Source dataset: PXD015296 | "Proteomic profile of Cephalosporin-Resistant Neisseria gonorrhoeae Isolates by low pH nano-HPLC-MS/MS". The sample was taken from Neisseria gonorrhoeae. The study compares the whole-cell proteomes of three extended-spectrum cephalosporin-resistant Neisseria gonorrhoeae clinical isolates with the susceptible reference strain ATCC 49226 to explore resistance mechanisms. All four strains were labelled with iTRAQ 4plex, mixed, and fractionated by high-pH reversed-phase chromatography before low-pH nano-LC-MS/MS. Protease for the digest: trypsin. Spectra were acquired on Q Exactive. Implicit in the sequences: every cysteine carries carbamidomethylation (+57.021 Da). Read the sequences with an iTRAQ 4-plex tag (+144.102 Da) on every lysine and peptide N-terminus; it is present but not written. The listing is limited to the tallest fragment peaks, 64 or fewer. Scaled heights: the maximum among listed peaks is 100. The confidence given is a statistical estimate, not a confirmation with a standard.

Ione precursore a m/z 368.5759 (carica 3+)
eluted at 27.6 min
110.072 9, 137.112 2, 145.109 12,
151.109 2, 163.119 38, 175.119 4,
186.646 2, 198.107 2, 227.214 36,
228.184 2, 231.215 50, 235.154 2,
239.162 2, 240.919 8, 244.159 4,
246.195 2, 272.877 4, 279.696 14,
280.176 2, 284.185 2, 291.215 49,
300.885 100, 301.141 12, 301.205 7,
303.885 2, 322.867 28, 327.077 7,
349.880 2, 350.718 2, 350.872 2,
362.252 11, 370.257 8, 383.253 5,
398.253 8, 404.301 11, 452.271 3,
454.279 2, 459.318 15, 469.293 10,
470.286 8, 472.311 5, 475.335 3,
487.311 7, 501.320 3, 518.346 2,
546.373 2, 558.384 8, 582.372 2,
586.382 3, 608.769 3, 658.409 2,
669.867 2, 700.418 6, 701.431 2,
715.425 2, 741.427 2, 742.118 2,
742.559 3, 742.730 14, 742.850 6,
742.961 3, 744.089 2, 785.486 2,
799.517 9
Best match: RVSVNLK (0.99)
Mods: only the fixed ones
Formula: C43[13C]6H90N14[15N]2O12
Backbone bonds with an ion: 5 of 6
Neutral mass: 1102.706 Da
Peak identities:
y1	291.215
y2	404.301
y3	518.346
b1	301.205
b1^2	151.109
b3	487.311
b3^2	244.159
b4	586.382
b5	700.418
b5^2	350.718
y3-NH3	501.320
y6-H2O	785.486
b2-NH3	383.253
b3-H2O	469.293
b3-NH3	470.286
b3-H2O^2	235.154
b6-H2O^2	398.253
a3	459.318
a4	558.384
intact tag	145.109